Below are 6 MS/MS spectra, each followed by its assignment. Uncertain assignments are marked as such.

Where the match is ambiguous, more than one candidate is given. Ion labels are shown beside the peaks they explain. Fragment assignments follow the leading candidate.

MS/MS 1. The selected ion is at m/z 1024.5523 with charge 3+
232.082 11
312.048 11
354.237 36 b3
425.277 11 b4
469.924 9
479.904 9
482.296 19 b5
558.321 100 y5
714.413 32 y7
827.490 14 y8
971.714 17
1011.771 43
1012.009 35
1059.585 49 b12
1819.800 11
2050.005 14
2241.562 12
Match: (fo)-VIIAGAGGAAHLPGMAASM(ox)TNLPVLGVPVQSK (very low, 20%); else (fo)-VIIAGAGGAAHLPGM(ox)AASMTNLPVLGVPVQSK (very low, 20%); else something else (low, 60%)
The peaks do not settle the modification site.

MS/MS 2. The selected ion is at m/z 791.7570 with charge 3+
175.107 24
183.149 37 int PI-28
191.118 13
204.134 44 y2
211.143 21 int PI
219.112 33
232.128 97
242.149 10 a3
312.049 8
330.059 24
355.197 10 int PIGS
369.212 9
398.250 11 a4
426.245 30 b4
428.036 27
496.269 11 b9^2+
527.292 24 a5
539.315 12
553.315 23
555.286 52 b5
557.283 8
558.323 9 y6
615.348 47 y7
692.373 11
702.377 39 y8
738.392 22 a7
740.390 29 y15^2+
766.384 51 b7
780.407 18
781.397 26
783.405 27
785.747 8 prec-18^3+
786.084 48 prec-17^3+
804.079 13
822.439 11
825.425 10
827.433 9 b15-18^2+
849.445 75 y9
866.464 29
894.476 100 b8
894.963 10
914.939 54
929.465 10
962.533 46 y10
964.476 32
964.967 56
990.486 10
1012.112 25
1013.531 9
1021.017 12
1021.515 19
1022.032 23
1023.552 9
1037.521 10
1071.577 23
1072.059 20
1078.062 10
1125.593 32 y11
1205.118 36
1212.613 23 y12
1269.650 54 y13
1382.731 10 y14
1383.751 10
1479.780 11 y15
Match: (fo)-AGLREPNKPIGSYLFSGPTGVGK (high, 85%); else something else (very low, 15%)
Precursor error: +0.1 ppm; Organism: Caulobacter vibrioides

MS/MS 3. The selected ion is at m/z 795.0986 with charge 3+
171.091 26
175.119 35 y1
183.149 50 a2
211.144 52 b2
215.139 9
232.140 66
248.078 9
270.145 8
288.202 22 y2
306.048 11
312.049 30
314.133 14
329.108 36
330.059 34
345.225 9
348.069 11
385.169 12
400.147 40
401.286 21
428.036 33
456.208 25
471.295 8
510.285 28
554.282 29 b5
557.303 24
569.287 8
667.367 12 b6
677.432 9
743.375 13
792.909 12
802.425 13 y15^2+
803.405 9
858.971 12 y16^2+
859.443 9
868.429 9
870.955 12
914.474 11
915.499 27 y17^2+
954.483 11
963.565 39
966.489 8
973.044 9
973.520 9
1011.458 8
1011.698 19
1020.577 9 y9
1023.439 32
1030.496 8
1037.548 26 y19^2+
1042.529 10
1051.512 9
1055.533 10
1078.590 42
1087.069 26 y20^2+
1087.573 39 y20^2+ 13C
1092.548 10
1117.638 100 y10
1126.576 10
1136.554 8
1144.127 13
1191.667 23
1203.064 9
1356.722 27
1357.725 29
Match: PLVEDILGEDGKPTGVQIAYLR (high, 90%)
Precursor error: -2.3 ppm; Organism: Caulobacter vibrioides

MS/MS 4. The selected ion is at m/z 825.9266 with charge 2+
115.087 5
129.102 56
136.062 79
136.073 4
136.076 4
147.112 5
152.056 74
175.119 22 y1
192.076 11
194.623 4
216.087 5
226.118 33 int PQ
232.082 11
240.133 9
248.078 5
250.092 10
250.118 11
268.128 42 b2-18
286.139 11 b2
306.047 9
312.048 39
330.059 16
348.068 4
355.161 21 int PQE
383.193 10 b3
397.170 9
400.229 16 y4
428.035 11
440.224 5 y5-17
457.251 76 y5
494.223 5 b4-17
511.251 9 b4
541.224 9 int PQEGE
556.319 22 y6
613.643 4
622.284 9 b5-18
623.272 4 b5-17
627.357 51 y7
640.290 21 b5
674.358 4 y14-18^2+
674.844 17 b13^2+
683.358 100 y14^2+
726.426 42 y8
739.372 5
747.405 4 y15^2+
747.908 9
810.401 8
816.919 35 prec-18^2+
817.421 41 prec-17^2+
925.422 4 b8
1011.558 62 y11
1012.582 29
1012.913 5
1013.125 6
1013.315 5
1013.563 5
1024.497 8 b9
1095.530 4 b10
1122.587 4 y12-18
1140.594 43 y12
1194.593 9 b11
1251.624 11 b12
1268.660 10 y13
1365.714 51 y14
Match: (fo)-EKPQEGEVVAVGPGAR (high, 85%); else something else (very low, 15%)
Precursor error: +0.8 ppm; Organism: Caulobacter vibrioides

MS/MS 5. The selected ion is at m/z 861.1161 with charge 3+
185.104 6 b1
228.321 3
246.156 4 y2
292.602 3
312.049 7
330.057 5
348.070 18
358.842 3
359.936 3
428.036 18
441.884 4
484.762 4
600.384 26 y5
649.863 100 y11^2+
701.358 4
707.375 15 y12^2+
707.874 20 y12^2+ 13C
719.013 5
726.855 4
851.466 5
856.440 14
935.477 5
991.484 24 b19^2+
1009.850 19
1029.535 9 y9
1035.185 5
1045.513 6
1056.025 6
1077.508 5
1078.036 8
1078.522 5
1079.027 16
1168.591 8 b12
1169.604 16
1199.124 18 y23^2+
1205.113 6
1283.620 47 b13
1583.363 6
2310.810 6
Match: (fo)-RPGSVGSTGLIDDLRQEGDQIIAR (low, 40%); else something else (low, 60%)

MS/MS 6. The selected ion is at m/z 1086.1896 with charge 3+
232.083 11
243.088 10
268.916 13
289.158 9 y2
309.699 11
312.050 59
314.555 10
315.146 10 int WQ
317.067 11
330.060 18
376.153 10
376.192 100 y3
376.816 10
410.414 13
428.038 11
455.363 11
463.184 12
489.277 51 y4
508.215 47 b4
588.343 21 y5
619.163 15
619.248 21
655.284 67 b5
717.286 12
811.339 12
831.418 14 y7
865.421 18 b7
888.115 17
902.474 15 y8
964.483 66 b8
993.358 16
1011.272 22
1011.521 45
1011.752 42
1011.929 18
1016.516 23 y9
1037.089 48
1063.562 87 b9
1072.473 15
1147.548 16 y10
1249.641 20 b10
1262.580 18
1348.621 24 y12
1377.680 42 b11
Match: (fo)-LNDHFPLVVWQTGSGTQSNMNANEVISNR (moderate, 80%); else something else (very low, 20%)

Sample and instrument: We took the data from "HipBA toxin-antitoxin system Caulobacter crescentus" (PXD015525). Species of origin: Caulobacter vibrioides NA1000. Cells lysed by pressure disruption, TCA/acetone protein precipitation, Lys-C/trypsin digestion, SCX fractionation, Fe-IMAC phosphopeptide enrichment; nano-LC C18 reversed phase, Q Exactive data-dependent MS/MS, positive mode. Enzyme used for proteolysis: trypsin. Recorded with HCD fragmentation (instrument: Q Exactive).